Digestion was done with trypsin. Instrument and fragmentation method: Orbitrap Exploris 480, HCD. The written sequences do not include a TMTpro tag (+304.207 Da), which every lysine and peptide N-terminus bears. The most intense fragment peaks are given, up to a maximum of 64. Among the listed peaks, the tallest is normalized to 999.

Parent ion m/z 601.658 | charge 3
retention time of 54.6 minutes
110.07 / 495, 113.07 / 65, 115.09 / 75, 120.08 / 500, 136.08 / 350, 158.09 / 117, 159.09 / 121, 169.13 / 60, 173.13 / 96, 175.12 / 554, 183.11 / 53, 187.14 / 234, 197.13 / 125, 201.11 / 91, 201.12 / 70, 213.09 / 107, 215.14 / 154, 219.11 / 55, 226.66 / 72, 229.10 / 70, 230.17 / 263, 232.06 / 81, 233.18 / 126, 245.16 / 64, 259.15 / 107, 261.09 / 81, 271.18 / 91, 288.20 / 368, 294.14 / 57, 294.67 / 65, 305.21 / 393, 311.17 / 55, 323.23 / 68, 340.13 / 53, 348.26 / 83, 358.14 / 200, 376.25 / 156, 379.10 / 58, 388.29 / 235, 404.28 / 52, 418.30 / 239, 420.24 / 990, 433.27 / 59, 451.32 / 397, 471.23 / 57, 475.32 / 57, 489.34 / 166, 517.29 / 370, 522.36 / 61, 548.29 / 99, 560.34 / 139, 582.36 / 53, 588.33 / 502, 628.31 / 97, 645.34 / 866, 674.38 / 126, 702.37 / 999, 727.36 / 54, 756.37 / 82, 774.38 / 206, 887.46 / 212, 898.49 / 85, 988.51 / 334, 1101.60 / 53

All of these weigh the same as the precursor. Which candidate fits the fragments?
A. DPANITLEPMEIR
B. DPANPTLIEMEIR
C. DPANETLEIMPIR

A
Number of matched b and y ions: 12 for A, 8 for B and 7 for C.

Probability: 99%
Fragment annotation:
158.09: y1-NH3
175.12: y1
187.14: int. IT-CO
197.13: int. IT-H2O
201.11: int. PM-CO
215.14: int. IT
229.10: int. PM
261.09: int. ME
271.18: y2-NH3
288.20: y2
305.21: cleaved tag
340.13: int. EPM-H2O
358.14: int. EPM
420.24: b1
471.23: int. LEPM
517.29: b2
548.29: y4
560.34: a3
588.33: b3
628.31: y5-NH3
645.34: y5
674.38: a4
702.37: b4
756.37: y6-H2O
774.38: y6
887.46: y7
898.49: b6-H2O
988.51: y8
1101.60: y9